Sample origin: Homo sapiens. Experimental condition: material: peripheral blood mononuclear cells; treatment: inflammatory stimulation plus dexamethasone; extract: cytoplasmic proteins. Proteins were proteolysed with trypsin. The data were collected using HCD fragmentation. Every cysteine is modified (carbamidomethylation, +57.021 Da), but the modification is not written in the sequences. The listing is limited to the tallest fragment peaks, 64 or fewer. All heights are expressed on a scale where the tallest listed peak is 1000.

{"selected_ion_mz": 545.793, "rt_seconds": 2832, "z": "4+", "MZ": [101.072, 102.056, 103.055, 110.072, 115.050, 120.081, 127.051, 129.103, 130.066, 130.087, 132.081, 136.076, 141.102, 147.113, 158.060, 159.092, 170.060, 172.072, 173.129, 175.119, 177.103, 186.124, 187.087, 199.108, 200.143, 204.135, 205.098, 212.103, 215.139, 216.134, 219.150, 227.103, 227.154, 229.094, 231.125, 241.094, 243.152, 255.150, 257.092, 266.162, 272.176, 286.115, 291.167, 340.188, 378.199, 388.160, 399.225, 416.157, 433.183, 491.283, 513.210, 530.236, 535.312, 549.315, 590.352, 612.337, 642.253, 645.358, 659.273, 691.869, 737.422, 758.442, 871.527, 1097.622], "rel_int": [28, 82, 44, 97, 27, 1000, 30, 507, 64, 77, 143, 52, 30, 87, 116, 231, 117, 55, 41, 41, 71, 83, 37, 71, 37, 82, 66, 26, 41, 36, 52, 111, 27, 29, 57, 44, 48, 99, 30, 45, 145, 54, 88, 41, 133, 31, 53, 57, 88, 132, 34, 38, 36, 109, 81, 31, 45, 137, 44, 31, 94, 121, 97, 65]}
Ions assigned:
y1 +K 147.113
y2 +G 204.135
y3 +S 291.167
y4 +S 378.199
y5 +L 491.283
y6 +V 590.352
y7 +F 737.422
y10++ +FGK 535.312
y1-H2O 129.103
y1-NH3 130.087
y2-H2O 186.124
y13-NH3++ 691.869
a2 272.176
int. FG-CO 177.103
int. FG 205.098
int. SK 216.134
int. KH 266.162
imm. E 102.056
imm. H 110.072
imm. F 120.081
imm. W 159.092
Likeliest peptide: WIESKHKSDFGKFVLSSGK - 90%
Chemical formula: C101H154N26O28; Matched intensity: 56%; Bond coverage: 8 of 18; Protein: Calreticulin (CALR, P27797); Position in protein: 37-55; Neutral mass: 2179.143 Da; Order not fixed by the main ion series: W1-D9, F10-K12